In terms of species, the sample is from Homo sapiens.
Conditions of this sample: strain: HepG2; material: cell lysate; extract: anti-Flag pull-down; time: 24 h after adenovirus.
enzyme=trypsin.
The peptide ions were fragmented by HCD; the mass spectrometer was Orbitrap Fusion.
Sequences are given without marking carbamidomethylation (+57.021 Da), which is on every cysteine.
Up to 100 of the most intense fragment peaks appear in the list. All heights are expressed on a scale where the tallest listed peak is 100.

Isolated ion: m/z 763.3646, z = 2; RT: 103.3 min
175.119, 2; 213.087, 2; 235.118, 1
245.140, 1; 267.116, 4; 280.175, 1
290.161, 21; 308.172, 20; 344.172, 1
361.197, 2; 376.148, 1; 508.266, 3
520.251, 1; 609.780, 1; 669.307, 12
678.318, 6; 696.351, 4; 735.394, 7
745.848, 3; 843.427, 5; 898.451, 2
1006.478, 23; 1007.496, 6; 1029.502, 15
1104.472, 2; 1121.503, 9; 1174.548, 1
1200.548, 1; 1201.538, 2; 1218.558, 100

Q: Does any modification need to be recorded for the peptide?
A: No.

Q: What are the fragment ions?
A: 175.119 -> y1 +R | 361.197 -> y2 +W | 508.266 -> y3 +F | 696.351 -> y5 +TS | 1006.478 -> y7 +YF | 1121.503 -> y8 +D | 1218.558 -> y9 +P | 609.780 -> y9^2 | 678.318 -> y10^2 +H | 308.172 -> b3 +GLH | 520.251 -> b5 +PD | 344.172 -> y2-NH3 | 1104.472 -> y8-NH3 | 1200.548 -> y9-H2O | 1201.538 -> y9-NH3 | 669.307 -> y10-H2O^2 | 290.161 -> b3-H2O | 280.175 -> a3 | 213.087 -> int(PD) | 235.118 -> int(HP) | 376.148 -> int(PDY)

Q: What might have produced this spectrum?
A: GLHPDYFTSFWR [high, 99%]

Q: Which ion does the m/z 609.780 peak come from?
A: That peak, m/z 609.780, is y9^2: the last 9 residues (PDYFTSFWR), charge 2+.

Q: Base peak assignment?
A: m/z 1218.558 corresponds to y9, i.e. the last 9 residues (PDYFTSFWR), charge 1+.

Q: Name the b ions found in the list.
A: b3 and b5.

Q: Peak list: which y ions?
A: y1, y2, y3, y5, y7, y8, y9 and y10.